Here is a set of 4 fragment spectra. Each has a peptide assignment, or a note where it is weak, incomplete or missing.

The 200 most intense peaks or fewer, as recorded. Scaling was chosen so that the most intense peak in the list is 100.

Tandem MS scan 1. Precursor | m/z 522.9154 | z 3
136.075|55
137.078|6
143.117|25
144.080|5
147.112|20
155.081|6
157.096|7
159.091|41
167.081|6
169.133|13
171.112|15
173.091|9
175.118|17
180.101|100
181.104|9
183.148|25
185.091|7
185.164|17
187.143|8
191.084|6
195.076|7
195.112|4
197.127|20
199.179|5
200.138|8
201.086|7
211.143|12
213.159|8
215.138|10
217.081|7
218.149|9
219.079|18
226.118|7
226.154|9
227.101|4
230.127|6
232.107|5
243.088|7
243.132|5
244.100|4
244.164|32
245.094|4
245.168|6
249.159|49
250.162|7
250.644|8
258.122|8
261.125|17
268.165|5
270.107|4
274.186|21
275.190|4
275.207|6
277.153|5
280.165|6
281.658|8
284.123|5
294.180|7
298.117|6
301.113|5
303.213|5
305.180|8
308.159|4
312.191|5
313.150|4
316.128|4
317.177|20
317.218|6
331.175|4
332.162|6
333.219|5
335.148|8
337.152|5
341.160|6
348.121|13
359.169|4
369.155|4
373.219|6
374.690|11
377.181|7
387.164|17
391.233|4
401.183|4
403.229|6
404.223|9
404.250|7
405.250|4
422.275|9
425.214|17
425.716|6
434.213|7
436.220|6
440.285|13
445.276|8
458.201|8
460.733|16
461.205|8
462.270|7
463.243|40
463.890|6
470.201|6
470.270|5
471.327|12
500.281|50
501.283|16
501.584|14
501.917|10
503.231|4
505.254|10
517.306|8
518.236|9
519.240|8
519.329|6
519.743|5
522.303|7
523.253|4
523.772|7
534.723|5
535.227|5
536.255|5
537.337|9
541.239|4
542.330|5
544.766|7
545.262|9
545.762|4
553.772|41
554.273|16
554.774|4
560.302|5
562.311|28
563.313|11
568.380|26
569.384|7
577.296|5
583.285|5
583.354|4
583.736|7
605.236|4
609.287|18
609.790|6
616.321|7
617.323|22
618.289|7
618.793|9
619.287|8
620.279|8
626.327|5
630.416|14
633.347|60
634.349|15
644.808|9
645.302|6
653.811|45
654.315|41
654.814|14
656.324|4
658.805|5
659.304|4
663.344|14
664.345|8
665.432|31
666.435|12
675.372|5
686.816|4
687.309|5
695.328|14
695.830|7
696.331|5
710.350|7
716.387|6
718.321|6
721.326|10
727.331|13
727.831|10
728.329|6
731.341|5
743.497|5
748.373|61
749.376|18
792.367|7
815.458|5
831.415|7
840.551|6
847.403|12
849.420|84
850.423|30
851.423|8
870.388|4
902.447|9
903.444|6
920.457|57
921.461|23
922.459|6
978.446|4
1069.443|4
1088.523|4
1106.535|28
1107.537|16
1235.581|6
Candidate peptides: {"LM(ox)AEWATDAVC(cam)RK": "high"}
PTMs: oxidation on M2 and carbamidomethylation on C11; Calculated monoisotopic mass: 1565.7330 Da; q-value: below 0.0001; Order taken from the database: none
Peak assignments:
m/z 143.117: internal-AV-CO
m/z 147.112: y1
m/z 155.081: internal-AT-H2O
m/z 159.091: imm(W)
m/z 171.112: internal-AV
m/z 173.091: internal-AT
m/z 191.084: internal-M(ox)A-CO
m/z 197.127: b2-CH4SO
m/z 201.086: internal-AE
m/z 217.081: internal-TD
m/z 219.079: internal-M(ox)A
m/z 230.127: internal-WA-CO
m/z 258.122: internal-WA
m/z 261.125: b2
m/z 268.165: b3-CH4SO
m/z 281.658: y4++
m/z 298.117: internal-EW-H2O
m/z 303.213: y2
m/z 316.128: internal-EW
m/z 317.177: y5++
m/z 332.162: b3
m/z 341.160: internal-WAT-H2O
m/z 348.121: internal-M(ox)AE
m/z 359.169: internal-WAT
m/z 369.155: internal-AEW-H2O
m/z 374.690: y6++
m/z 387.164: internal-AEW
m/z 425.214: y7++
m/z 425.716: y7++ isotope
m/z 458.201: internal-AEWA
m/z 460.733: y8++
m/z 461.205: b4
m/z 463.243: y3
m/z 501.584: prec-CH4SO+++
m/z 501.917: prec-CH4SO+++ isotope
m/z 544.766: y9-H2O++
m/z 545.262: y9-NH3++
m/z 545.762: y9-NH3++ isotope
m/z 553.772: y9++
m/z 554.273: y9++ isotope
m/z 554.774: y9++ 2nd isotope
m/z 562.311: y4
m/z 563.313: y4 isotope
m/z 583.285: b5-CH4SO
m/z 609.287: y10-H2O++
m/z 609.790: y10-H2O++ isotope
m/z 616.321: y5-NH3
m/z 618.289: y10++
m/z 618.793: y10++ isotope
m/z 633.347: y5
m/z 634.349: y5 isotope
m/z 644.808: y11-H2O++
m/z 645.302: y11-NH3++
m/z 653.811: y11++
m/z 654.315: y11++ isotope
m/z 654.814: y11++ 2nd isotope
m/z 695.328: y12-CH4SO++
m/z 695.830: y12-CH4SO++ isotope
m/z 696.331: y12-CH4SO++ 2nd isotope
m/z 718.321: b6
m/z 727.331: y12++
m/z 727.831: y12++ isotope
m/z 728.329: y12++ 2nd isotope
m/z 731.341: y6-NH3
m/z 748.373: y6
m/z 749.376: y6 isotope
m/z 831.415: y7-H2O
m/z 849.420: y7
m/z 850.423: y7 isotope
m/z 851.423: y7 2nd isotope
m/z 902.447: y8-H2O
m/z 903.444: y8-H2O isotope
m/z 920.457: y8
m/z 921.461: y8 isotope
m/z 922.459: y8 2nd isotope
m/z 1088.523: y9-H2O
m/z 1106.535: y9
m/z 1107.537: y9 isotope
m/z 1235.581: y10

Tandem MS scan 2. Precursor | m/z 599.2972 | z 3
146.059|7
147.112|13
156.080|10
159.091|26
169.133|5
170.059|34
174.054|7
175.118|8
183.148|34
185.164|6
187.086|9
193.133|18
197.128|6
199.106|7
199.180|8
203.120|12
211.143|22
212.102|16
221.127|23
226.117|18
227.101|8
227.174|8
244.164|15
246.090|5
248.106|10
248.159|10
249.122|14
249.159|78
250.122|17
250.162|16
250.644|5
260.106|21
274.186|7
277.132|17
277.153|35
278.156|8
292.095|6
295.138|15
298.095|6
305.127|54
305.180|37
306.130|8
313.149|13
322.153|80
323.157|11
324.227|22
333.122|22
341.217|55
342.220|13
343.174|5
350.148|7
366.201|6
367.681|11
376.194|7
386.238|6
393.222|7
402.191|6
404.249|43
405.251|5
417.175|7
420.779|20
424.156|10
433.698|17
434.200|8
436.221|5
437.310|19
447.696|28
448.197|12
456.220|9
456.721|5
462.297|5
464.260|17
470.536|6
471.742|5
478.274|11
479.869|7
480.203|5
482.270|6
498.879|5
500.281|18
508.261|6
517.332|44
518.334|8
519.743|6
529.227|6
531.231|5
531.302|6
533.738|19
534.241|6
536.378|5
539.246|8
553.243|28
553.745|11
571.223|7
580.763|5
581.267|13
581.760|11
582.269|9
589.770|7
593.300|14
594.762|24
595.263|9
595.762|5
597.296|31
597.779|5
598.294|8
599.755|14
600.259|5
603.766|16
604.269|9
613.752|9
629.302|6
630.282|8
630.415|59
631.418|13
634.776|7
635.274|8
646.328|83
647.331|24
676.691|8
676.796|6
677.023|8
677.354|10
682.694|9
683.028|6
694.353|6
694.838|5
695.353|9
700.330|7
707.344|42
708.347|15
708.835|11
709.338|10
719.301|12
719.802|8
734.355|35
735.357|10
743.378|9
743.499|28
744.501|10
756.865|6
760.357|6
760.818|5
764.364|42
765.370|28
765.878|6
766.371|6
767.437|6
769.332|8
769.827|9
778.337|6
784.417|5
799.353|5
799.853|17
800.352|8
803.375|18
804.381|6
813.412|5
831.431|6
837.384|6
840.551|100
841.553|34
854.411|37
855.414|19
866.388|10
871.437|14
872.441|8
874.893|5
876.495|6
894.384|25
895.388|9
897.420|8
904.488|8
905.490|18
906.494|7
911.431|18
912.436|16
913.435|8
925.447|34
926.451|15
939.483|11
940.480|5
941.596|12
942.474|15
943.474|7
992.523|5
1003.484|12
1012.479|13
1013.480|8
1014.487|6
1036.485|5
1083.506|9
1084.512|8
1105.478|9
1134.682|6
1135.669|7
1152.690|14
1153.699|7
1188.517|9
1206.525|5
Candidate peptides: {"RFLNDPQAFNEAFAR": "fairly high"}
PTMs: none; Calculated monoisotopic mass: 1794.8802 Da; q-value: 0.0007; Order taken from the database: R1-N4, F13-A14
Peak assignments:
m/z 175.118: y1
m/z 376.194: y3-NH3
m/z 393.222: y3
m/z 436.221: b7++
m/z 464.260: y4
m/z 471.742: b8++
m/z 531.302: b4
m/z 593.300: y5
m/z 629.302: b5-NH3
m/z 646.328: b5
m/z 647.331: b5 isotope
m/z 707.344: y6
m/z 708.347: y6 isotope
m/z 743.378: b6
m/z 837.384: y7-NH3
m/z 854.411: y7
m/z 855.414: y7 isotope
m/z 871.437: b7
m/z 872.441: b7 isotope
m/z 925.447: y8
m/z 926.451: y8 isotope
m/z 942.474: b8
m/z 943.474: b8 isotope
m/z 1036.485: y9-NH3

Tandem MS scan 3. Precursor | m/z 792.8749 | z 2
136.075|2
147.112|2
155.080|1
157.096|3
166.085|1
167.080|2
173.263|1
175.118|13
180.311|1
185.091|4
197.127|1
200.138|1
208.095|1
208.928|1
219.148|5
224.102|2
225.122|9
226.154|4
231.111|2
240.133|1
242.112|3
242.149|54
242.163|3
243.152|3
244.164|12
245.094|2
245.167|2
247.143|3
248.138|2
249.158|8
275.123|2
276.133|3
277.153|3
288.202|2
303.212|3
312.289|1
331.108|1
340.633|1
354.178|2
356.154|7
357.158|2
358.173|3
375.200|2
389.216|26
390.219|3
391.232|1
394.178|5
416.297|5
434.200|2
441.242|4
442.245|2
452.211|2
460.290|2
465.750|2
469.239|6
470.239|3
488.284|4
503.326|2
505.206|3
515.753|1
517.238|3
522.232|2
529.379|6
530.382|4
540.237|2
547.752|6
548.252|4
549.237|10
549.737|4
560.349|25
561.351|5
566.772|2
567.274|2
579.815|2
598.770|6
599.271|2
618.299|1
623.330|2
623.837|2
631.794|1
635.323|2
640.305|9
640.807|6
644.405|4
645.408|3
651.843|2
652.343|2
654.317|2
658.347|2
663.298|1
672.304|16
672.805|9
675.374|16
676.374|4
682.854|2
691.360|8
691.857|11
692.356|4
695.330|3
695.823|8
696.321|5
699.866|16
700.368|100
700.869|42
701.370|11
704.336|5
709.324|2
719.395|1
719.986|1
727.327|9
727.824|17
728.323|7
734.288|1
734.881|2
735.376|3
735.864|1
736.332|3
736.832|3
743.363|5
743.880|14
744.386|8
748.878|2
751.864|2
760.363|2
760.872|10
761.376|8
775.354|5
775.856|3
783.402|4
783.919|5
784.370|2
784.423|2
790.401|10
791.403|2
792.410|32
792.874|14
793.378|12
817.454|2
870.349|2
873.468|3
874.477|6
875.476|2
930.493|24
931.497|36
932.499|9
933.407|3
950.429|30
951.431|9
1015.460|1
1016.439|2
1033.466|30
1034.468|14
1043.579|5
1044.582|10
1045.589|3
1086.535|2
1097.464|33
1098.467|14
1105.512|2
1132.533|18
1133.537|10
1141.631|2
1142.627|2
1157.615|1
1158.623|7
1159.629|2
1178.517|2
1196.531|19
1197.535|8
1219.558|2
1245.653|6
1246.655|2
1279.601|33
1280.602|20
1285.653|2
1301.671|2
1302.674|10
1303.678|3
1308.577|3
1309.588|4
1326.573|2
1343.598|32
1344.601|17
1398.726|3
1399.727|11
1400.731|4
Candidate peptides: {"IQFVM(ox)C(cam)DDGSLKR": "medium", "IQFVM(ox)C(cam)DDGSIKR": "very low"}
I/L variants: identical fragment masses.
Peak assignments for the first candidate:
m/z 175.118: y1
m/z 225.122: b2-NH3
m/z 242.149: b2
m/z 243.152: b2 isotope
m/z 303.212: y2
m/z 375.200: internal-QFV
m/z 389.216: b3
m/z 390.219: b3 isotope
m/z 394.178: internal-FVM(ox)
m/z 416.297: y3
m/z 460.290: a4
m/z 488.284: b4
m/z 503.326: y4
m/z 517.238: y9-CH4SO++
m/z 522.232: internal-QFVM(ox)
m/z 549.237: y9++
m/z 549.737: y9++ isotope
m/z 560.349: y5
m/z 561.351: y5 isotope
m/z 566.772: y10-CH4SO++
m/z 567.274: y10-CH4SO++ isotope
m/z 598.770: y10++
m/z 599.271: y10++ isotope
m/z 635.323: b5
m/z 640.305: y11-CH4SO++
m/z 640.807: y11-CH4SO++ isotope
m/z 658.347: y6-NH3
m/z 663.298: y11-H2O++
m/z 672.304: y11++
m/z 672.805: y11++ isotope
m/z 675.374: y6
m/z 676.374: y6 isotope
m/z 704.336: y12-CH4SO++
m/z 727.327: y12-H2O++
m/z 727.824: y12-NH3++
m/z 728.323: y12-NH3++ isotope
m/z 736.332: y12++
m/z 736.832: y12++ isotope
m/z 760.872: prec-CH4SO++
m/z 761.376: prec-CH4SO++ isotope
m/z 790.401: y7
m/z 791.403: y7 isotope
m/z 792.874: prec++
m/z 793.378: prec++ isotope
m/z 933.407: y8-NH3
m/z 950.429: y8
m/z 951.431: y8 isotope
m/z 1033.466: y9-CH4SO
m/z 1034.468: y9-CH4SO isotope
m/z 1097.464: y9
m/z 1098.467: y9 isotope
m/z 1132.533: y10-CH4SO
m/z 1133.537: y10-CH4SO isotope
m/z 1178.517: y10-H2O
m/z 1196.531: y10
m/z 1197.535: y10 isotope
m/z 1279.601: y11-CH4SO
m/z 1280.602: y11-CH4SO isotope
m/z 1326.573: y11-NH3
m/z 1343.598: y11
m/z 1344.601: y11 isotope

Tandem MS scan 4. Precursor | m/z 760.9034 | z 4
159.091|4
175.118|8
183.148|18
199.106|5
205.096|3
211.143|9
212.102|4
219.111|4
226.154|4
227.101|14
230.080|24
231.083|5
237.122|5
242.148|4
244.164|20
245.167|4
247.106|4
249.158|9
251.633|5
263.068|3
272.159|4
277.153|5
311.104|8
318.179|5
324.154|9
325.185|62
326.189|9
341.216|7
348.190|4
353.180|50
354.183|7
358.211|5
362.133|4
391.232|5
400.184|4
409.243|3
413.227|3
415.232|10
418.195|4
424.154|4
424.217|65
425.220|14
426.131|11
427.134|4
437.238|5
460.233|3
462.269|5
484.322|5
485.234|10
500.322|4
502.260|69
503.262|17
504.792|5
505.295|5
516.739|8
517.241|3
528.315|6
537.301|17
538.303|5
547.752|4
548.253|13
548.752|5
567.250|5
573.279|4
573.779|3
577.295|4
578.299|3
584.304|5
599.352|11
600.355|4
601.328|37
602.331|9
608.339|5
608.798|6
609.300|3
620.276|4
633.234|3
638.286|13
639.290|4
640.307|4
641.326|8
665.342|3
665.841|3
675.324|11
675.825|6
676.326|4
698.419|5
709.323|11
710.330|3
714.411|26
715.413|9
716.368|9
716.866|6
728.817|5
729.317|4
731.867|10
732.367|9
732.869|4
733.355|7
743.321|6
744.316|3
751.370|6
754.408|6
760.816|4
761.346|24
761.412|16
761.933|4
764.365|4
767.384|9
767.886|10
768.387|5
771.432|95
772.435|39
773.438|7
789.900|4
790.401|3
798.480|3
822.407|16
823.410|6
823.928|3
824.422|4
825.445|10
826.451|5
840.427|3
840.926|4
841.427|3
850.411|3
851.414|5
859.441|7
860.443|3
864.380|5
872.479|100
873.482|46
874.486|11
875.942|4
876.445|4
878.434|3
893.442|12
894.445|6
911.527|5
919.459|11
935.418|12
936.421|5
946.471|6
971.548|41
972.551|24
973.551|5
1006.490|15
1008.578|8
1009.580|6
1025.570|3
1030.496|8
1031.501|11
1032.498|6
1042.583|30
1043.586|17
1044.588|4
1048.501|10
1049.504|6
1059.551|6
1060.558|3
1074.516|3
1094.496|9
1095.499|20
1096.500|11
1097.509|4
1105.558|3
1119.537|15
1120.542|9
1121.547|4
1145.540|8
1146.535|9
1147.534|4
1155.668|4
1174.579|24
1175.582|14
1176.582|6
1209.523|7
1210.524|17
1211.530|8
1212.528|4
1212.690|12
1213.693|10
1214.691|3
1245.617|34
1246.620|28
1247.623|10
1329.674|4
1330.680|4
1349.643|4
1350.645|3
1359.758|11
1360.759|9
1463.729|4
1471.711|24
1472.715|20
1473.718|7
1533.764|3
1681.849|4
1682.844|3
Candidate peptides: {"(pyro)-QAGIALAGGHSIDAPEPIFGLAVTGIVPTER": "high"}
PTMs: cyclisation to pyroglutamate on the N-terminus; Calculated monoisotopic mass: 3039.6029 Da; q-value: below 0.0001; Order taken from the database: Q1-I4, G8-H10, P15-E16, P17-I18, P28-E30
Peak assignments:
m/z 175.118: y1
m/z 183.148: internal-PI-CO
m/z 199.106: internal-PT
m/z 205.096: internal-FG
m/z 211.143: internal-PI
m/z 212.102: a3
m/z 227.101: internal-PE
m/z 242.148: internal-AGI
m/z 251.633: y4++
m/z 272.159: internal-AVT
m/z 318.179: internal-IFG
m/z 324.154: internal-PEP
m/z 325.185: a4
m/z 326.189: a4 isotope
m/z 341.216: internal-GLAV
m/z 353.180: b4
m/z 354.183: b4 isotope
m/z 358.211: internal-PIF
m/z 415.232: internal-PIFG
m/z 424.217: b5
m/z 425.220: b5 isotope
m/z 437.238: internal-PEPI
m/z 485.234: y4-NH3
m/z 502.260: y4
m/z 503.262: y4 isotope
m/z 528.315: internal-PIFGL
m/z 537.301: b6
m/z 538.303: b6 isotope
m/z 584.304: y5-NH3
m/z 599.352: internal-PIFGLA
m/z 600.355: internal-PIFGLA isotope
m/z 601.328: y5
m/z 602.331: y5 isotope
m/z 608.339: b7
m/z 641.326: internal-PEPIFG
m/z 714.411: y6
m/z 715.413: y6 isotope
m/z 754.408: y7-NH3
m/z 771.432: y7
m/z 772.435: y7 isotope
m/z 773.438: y7 2nd isotope
m/z 859.441: b10
m/z 860.443: b10 isotope
m/z 872.479: y8
m/z 873.482: y8 isotope
m/z 874.486: y8 2nd isotope
m/z 946.471: b11
m/z 971.548: y9
m/z 972.551: y9 isotope
m/z 973.551: y9 2nd isotope
m/z 1042.583: y10
m/z 1043.586: y10 isotope
m/z 1044.588: y10 2nd isotope
m/z 1059.551: b12
m/z 1060.558: b12 isotope
m/z 1155.668: y11
m/z 1174.579: b13
m/z 1175.582: b13 isotope
m/z 1176.582: b13 2nd isotope
m/z 1212.690: y12
m/z 1213.693: y12 isotope
m/z 1214.691: y12 2nd isotope
m/z 1245.617: b14
m/z 1246.620: b14 isotope
m/z 1247.623: b14 2nd isotope
m/z 1359.758: y13
m/z 1360.759: y13 isotope
m/z 1471.711: b16
m/z 1472.715: b16 isotope
m/z 1473.718: b16 2nd isotope
m/z 1681.849: b18
m/z 1682.844: b18 isotope

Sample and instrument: Proteins were cut into peptides with trypsin. MS2 spectra: HCD, acquired on Orbitrap Fusion Lumos.